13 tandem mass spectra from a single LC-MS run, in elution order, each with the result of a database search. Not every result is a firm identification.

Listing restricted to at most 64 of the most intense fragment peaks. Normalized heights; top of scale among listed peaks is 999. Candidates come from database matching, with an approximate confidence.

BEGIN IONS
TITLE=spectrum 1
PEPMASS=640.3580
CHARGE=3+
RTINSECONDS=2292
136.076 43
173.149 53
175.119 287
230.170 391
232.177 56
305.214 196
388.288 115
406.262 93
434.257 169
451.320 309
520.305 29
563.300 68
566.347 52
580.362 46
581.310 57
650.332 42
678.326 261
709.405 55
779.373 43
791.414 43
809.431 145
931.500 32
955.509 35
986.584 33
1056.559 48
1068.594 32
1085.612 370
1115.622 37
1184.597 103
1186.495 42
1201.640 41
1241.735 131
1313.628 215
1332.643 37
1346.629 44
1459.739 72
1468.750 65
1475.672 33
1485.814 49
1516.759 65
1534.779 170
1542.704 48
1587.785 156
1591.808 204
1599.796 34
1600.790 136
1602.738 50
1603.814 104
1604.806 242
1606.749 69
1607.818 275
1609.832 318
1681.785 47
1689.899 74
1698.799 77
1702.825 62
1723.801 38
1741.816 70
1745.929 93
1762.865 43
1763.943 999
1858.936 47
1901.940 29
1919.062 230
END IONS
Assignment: (+304.21)-EEN(+0.98)K(+304.21)GGEDK(+304.21)
Estimated probability: 98%
Fragment ions: whole tag (305.214), a1 (406.262), b1 (434.257), y1 (451.320), b2 (563.300), y2 (566.347), a3 (650.332), b3 (678.326), y5 (809.431), y6 (1241.735), b8 (1468.750), y8 (1485.814), parent (1919.062)

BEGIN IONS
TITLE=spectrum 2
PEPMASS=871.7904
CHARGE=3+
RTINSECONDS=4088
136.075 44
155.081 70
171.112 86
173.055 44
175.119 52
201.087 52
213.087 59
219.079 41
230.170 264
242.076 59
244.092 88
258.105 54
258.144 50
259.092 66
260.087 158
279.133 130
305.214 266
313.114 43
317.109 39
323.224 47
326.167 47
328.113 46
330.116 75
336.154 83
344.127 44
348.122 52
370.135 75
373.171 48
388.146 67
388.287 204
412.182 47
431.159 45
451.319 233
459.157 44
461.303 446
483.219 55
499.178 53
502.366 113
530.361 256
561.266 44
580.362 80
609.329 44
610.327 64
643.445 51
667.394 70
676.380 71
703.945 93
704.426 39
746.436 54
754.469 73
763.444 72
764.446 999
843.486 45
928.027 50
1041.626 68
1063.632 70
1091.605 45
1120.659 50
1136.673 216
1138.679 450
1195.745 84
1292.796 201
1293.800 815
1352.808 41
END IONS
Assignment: LGSDGAEESMETLPK(+304.21)PSEK(+304.21)
Estimated probability: 99%
Fragment ions: b2 (171.112), int. GSD-H2O (242.076), int. DGA (244.092), b3 (258.144), int. GSD (260.087), whole tag (305.214), int. GSDG (317.109), int. ESM (348.122), b4 (373.171), b5-H2O (412.182), y1 (451.319), b6-H2O (483.219), y2 (580.362), int. LPK(+304.21) (643.445), y3 (667.394), y7(2+) (703.945), y4-H2O (746.436), y8(2+) (754.469), y4 (764.446), int. PK(+304.21)PSE (843.486), y11(2+) (928.027), y6 (1293.800)

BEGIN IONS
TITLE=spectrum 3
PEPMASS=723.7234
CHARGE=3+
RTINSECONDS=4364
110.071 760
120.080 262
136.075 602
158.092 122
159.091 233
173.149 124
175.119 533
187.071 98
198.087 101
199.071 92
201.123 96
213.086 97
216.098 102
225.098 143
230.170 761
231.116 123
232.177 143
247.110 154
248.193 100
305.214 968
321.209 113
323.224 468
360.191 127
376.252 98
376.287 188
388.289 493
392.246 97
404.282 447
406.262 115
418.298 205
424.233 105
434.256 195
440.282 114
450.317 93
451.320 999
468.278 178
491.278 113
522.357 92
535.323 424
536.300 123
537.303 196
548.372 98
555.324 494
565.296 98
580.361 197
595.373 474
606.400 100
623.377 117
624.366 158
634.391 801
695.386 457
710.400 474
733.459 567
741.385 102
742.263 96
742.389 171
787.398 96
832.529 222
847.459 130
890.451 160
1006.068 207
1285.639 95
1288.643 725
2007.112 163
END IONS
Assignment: (+304.21)-VMVVVTDGESHDGSK(+304.21) picked at isotope +1
Estimated probability: 99%
Fragment ions: imm(H) (110.071), whole tag (305.214), a1 (376.287), b1 (404.282), y5(2+) (424.233), y1 (451.320), b2 (535.323), y3 (595.373), a3 (606.400), b3 (634.391), y4 (710.400), b4 (733.459), b12(2+) (787.398), b5 (832.529), y5 (847.459)

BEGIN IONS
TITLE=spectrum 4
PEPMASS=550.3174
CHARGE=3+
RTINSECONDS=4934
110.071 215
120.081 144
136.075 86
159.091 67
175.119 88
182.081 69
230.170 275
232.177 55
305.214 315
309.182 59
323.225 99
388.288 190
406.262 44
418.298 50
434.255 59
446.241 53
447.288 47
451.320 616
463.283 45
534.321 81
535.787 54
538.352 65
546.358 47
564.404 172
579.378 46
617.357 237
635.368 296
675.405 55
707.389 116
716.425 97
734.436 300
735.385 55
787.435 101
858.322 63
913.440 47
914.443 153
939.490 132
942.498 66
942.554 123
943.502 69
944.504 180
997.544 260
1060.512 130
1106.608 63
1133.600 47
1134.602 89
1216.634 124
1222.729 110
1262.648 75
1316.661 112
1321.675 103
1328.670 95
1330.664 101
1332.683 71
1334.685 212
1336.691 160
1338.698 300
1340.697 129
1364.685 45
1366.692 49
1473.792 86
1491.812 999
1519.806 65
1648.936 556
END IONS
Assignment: (+304.21)-TVSDLIDQK(+304.21) with a sodium ion in place of a proton (+21.982 Da) (unlocalised)
Estimated probability: 40%
Could also be: none of these, 60%
Fragment ions: whole tag (305.214), b1 (406.262), y1 (451.320), y2 (579.378), b4 (707.389), y5 (942.554), parent (1648.936)

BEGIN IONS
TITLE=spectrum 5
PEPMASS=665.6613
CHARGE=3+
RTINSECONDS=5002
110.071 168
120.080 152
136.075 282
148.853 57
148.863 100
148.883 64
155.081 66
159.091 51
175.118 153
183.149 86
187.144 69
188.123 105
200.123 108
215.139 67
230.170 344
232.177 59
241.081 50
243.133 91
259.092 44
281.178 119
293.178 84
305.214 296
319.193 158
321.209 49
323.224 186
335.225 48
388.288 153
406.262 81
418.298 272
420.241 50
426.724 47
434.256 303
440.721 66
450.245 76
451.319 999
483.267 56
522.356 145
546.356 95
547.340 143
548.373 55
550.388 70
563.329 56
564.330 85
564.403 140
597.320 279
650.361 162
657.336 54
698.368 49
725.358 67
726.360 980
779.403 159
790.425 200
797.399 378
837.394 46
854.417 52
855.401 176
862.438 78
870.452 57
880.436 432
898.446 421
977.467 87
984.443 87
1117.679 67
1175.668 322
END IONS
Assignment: (+304.21)-LQEDYDM(+15.99)ESLFQR picked at isotope +1
Estimated probability: 80%
Could also be: none of these, 20%
Fragment ions: imm(F) (120.080), imm(Y) (136.075), y1 (175.118), whole tag (305.214), b1 (418.298), y3 (450.245), b2 (546.356), y4 (563.329), y4 13C (564.330), y5 (650.361), y6 (779.403), b4 (790.425), y7-CH4SO (862.438), y8-CH4SO (977.467)

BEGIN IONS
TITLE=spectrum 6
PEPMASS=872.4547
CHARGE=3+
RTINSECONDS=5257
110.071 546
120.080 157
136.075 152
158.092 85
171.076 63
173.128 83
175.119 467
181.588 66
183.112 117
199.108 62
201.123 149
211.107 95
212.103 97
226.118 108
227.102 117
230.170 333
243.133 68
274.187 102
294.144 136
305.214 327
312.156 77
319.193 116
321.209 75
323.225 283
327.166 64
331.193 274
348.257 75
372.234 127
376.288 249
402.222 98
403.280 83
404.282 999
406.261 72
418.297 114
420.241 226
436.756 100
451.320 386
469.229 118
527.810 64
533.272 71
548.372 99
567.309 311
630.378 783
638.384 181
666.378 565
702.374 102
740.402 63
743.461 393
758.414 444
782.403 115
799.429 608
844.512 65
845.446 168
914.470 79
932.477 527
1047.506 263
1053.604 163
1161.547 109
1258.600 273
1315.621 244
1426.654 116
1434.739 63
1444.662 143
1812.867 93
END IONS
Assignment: (+304.21)-VPEIEVTVEGPNN(+0.98)SSPQTSAVR
Estimated probability: 99%
Fragment ions: y1-NH3 (158.092), int. VT-CO (173.128), y1 (175.119), int. VT-H2O (183.112), int. PE-CO (199.108), int. VT (201.123), int. PN (212.103), int. PQ (226.118), int. PE (227.102), int. EI (243.133), y2 (274.187), whole tag (305.214), int. PQT (327.166), a1 (376.288), b1 (404.282), int. PEIE (469.229), b3 (630.378), y7-H2O (740.402), b4 (743.461), y7 (758.414), y8 (845.446), y9-H2O (914.470), y9 (932.477), y10 (1047.506), y11 (1161.547), y12 (1258.600), y13 (1315.621), y14-H2O (1426.654), y14 (1444.662)

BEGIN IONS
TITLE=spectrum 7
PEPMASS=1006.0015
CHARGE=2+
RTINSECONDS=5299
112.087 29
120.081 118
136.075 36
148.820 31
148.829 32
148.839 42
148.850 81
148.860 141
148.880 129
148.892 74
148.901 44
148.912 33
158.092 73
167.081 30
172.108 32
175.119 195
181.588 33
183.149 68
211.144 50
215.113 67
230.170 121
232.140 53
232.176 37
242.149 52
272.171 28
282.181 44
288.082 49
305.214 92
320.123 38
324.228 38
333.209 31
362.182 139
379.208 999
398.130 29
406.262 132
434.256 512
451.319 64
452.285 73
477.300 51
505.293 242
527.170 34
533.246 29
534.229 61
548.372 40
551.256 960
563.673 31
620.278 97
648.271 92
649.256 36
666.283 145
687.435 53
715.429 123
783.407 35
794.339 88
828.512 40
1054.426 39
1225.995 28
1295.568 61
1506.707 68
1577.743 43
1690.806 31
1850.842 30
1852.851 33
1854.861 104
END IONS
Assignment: (+304.21)-EAPILQMEQN(+0.98)GDFGR picked at isotope +1
Estimated probability: 90%
Fragment ions: imm(R-NH3) (112.087), imm(F) (120.081), y1-NH3 (158.092), y1 (175.119), int. PI-CO (183.149), int. PI (211.144), y2-NH3 (215.113), y2 (232.140), int. LQ (242.149), int. API (282.181), int. N(+0.98)GD (288.082), whole tag (305.214), int. GDF (320.123), int. PIL (324.228), y3-NH3 (362.182), y3 (379.208), a1 (406.262), b1 (434.256), int. PILQ (452.285), a2 (477.300), b2 (505.293), y5-H2O (533.246), y5-NH3 (534.229), y5 (551.256), y6-H2O (648.271), y6-NH3 (649.256), y6 (666.283), a4 (687.435), b4 (715.429), y7 (794.339), b5 (828.512), y9 (1054.426), y11 (1295.568)

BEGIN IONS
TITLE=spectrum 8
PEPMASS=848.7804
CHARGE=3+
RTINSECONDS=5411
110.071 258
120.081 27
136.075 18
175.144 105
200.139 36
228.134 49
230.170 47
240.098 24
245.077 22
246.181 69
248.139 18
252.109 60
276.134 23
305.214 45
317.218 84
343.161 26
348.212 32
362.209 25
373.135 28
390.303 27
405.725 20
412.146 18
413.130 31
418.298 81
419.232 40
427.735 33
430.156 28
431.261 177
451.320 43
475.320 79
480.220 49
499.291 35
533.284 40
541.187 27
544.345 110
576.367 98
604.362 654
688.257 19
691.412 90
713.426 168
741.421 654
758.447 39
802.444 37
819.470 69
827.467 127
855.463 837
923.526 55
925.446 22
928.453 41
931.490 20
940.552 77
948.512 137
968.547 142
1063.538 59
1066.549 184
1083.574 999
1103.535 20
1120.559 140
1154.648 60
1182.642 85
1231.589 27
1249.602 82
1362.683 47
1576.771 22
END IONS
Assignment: no confident match

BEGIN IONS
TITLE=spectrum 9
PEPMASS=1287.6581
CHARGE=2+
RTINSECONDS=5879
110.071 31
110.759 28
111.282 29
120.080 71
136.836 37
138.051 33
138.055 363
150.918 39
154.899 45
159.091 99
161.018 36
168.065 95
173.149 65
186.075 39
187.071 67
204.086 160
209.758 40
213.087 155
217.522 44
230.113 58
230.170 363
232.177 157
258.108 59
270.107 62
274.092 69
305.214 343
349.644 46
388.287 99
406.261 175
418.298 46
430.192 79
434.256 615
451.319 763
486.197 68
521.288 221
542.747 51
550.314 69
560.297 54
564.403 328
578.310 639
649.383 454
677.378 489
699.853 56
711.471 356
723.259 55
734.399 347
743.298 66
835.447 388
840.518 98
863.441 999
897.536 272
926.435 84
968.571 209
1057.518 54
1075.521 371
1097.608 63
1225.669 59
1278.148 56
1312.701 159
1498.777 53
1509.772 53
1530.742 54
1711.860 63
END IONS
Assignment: (+304.21)-ESGVGEPDWSGAEAGEFLK(+304.21) picked at isotope +1
Estimated probability: 99%
Fragment ions: imm(F) (120.080), imm(W) (159.091), int. GE (187.071), int. PD (213.087), int. GAE (258.108), whole tag (305.214), a1 (406.261), b1 (434.256), y1 (451.319), int. PDWS (486.197), b2 (521.288), a3 (550.314), b3-H2O (560.297), y2 (564.403), b3 (578.310), a4 (649.383), b4 (677.378), y3 (711.471), b5 (734.399), a6 (835.447), y4 (840.518), b6 (863.441), y5 (897.536), y6 (968.571), b8-H2O (1057.518), b8 (1075.521), y7 (1097.608), y9 (1225.669), parent-H2O(2+) (1278.148), y10 (1312.701), y11 (1498.777)

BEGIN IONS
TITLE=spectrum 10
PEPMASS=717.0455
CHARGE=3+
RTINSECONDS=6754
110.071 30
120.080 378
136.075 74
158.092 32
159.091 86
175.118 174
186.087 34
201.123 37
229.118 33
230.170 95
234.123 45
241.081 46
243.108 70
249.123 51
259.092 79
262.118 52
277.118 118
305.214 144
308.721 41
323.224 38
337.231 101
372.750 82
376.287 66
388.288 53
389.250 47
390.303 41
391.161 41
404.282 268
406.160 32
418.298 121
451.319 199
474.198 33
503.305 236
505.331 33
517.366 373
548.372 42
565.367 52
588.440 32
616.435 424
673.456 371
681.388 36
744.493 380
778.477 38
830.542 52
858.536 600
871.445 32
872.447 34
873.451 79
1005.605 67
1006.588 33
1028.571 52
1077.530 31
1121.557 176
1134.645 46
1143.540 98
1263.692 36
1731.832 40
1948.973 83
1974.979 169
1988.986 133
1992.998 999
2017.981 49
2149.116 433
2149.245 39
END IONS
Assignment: (+304.21)-LFVGGLDWSTTQETLR, carrying a sodium ion in place of a proton (+21.982 Da) at an undetermined site
Estimated probability: 40%
Could also be: none of these, 60%
Fragment ions: imm(F) (120.080), y1-NH3 (158.092), imm(W) (159.091), y1 (175.118), whole tag (305.214), y3 (389.250), a1 (390.303), b1 (418.298), b2 (565.367), b5 (778.477), b7 (1028.571), y9 (1121.557), y15 (1731.832), parent (2149.116)

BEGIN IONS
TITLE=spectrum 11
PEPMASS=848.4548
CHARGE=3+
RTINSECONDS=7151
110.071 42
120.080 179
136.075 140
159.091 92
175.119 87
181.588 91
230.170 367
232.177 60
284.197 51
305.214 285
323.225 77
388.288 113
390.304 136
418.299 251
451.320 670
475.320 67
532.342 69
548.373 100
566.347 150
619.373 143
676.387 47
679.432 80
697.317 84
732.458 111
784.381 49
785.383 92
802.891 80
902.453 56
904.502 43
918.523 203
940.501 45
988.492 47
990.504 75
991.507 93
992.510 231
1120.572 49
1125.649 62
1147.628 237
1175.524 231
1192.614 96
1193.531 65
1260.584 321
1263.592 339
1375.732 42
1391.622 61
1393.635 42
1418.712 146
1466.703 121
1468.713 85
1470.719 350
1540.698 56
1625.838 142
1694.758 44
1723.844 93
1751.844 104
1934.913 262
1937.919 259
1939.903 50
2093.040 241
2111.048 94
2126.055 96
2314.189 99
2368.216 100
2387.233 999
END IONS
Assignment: (+304.21)-LGGSLADSYLDEGFLLDK(+304.21) + a sodium ion in place of a proton (+21.982 Da) (site open)
Estimated probability: 90%
Fragment ions: imm(F) (120.080), imm(Y) (136.075), whole tag (305.214), a1 (390.304), b1 (418.299), y1 (451.320), b2 (475.320), b3 (532.342), y2 (566.347), b4 (619.373), y3 (679.432), b5 (732.458), b7 (918.523), y7 (1125.649), y9 (1375.732), b11 (1418.712), y11 (1625.838), y12-NH3 (1723.844), b14 (1751.844), b17 (2093.040), y17 (2126.055)

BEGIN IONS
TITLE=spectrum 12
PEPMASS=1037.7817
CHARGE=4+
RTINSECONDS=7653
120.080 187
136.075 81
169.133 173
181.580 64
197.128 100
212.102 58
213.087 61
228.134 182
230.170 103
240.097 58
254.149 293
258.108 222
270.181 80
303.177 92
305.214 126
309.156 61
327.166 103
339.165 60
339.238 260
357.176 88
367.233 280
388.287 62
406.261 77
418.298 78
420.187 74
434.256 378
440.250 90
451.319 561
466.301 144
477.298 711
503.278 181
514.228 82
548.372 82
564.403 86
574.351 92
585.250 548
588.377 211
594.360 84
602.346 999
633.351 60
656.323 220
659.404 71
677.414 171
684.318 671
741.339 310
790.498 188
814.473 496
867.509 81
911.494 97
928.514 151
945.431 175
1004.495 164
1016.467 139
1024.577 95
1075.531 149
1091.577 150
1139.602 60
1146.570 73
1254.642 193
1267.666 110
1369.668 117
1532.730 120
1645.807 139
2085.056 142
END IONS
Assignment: (+304.21)-EQAAQGDAAALQSQLDQC(+57.02)ATFANEIETIESSLK(+304.21) picked at isotope +2
Estimated probability: 85%
Could also be: none of these, 15%
Fragment ions: imm(F) (120.080), whole tag (305.214), a1 (406.261), b1 (434.256), y1 (451.319), y2 (564.403), b3 (633.351), y5 (867.509), b7 (1004.495), b8 (1075.531), b9 (1146.570)

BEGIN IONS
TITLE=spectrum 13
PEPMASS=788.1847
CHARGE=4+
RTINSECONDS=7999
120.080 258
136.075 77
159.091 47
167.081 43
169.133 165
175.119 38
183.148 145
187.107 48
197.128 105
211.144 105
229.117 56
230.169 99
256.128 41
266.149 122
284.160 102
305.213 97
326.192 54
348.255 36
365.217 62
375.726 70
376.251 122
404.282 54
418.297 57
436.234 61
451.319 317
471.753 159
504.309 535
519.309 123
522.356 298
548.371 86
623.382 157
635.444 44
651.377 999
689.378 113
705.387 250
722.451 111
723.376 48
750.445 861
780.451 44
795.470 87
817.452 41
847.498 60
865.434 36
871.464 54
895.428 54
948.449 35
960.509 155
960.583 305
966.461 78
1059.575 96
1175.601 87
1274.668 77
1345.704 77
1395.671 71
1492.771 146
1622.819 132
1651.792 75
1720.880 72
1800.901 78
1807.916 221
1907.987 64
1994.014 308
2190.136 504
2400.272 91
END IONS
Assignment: (+304.21)-AQFVPLPVSVSVEFAVAATDC(+57.02)IAK(+304.21) and a sodium ion in place of a proton (+21.982 Da), position not fixed by the fragments
Estimated probability: 90%
Fragment ions: imm(F) (120.080), int. VP-CO (169.133), int. PL-CO (183.148), int. VS (187.107), int. VP (197.128), int. PL (211.144), int. VE (229.117), int. PVS-H2O (266.149), int. PVS (284.160), whole tag (305.213), a1 (348.255), b1 (376.251), y1 (451.319), b2 (504.309), y2 (522.356), a3 (623.382), y3 (635.444), b3 (651.377), a4 (722.451), b4 (750.445), y4 (795.470), b5 (847.498), b6 (960.583), y8 (1175.601), y9 (1274.668), y10 (1345.704), y11 (1492.771), y13 (1720.880), y14 (1807.916), y16 (1994.014), y18 (2190.136), y20 (2400.272)

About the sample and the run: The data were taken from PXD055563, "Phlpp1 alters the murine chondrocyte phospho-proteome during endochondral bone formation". Sample: Mus musculus. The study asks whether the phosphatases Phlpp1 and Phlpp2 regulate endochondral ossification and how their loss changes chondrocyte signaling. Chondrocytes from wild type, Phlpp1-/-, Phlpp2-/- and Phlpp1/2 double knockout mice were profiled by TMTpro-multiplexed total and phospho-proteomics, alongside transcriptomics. The digest was prepared with trypsin. The mass spectrometer was Orbitrap Fusion Lumos.